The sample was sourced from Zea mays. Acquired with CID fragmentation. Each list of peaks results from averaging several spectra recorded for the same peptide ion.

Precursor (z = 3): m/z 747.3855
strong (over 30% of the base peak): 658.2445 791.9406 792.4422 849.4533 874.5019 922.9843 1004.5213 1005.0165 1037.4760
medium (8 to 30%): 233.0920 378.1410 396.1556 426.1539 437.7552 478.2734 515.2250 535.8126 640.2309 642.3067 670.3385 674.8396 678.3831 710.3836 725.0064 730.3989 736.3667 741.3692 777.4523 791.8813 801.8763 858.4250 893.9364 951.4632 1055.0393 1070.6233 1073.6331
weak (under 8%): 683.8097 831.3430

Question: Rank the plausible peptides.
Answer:
  MTYFDPETGKPVPVTVVGFR (99%)

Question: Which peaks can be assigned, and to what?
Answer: 233.0920 = b2, 378.1410 = b3-H2O, 396.1556 = b3, 426.1539 = internal YFD, 437.7552 = y8^2, 478.2734 = y4, 535.8126 = y10^2, 640.2309 = b5-H2O, 658.2445 = b5, 678.3831 = y6, 683.8097 = b12^2, 741.3692 = p-H2O^3, 777.4523 = y7, 791.9406 = y15^2, 792.4422 = y15^2+i, 849.4533 = y16^2, 874.5019 = y8, 922.9843 = y17^2, 951.4632 = b18-NH3^2, 1004.5213 = y18^2, 1005.0165 = y18^2+i, 1055.0393 = y19^2, 1070.6233 = y10